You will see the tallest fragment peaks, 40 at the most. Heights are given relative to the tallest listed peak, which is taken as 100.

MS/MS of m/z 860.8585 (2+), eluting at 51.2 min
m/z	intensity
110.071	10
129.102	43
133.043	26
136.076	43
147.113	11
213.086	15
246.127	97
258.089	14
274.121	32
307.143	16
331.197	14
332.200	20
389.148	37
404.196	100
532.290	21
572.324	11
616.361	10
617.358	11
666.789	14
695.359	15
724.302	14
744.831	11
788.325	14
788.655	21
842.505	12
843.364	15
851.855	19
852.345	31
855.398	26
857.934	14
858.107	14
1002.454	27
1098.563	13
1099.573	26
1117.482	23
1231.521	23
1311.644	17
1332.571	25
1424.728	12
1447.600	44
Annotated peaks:
y1-H2O	129.102
a1	133.043
Y immonium	136.076
y1	147.113
a2	246.127
internal-PC(+57.02)	258.089
b2	274.121
y2	307.143
b3	389.148
y3	404.196
y4	532.290
y10++	666.789
y5	695.359
y11++	724.302
prec-H2O++	851.855
prec-NH3++	852.345
y7	1002.454
y8	1117.482
y9	1231.521
y10	1332.571
y11	1447.600
First choice: C(+57.02)LDTNDFC(+57.02)YKPC(+57.02)K
Est. probability: 99%
Modifications: carbamidomethylation on C1, carbamidomethylation on C8 and carbamidomethylation on C12 | Elemental formula: C72H109N19O24S3 | Error: -1.8 ppm | Observed mass: 1719.702 Da

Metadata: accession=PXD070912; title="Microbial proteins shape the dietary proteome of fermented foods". Conditions of this sample: material: tempeh; extract: SDS lysate, S-Trap tryptic peptides. Peptides were produced with trypsin as the protease. The mass spectrometer used was Orbitrap Exploris 480, with HCD as the fragmentation method.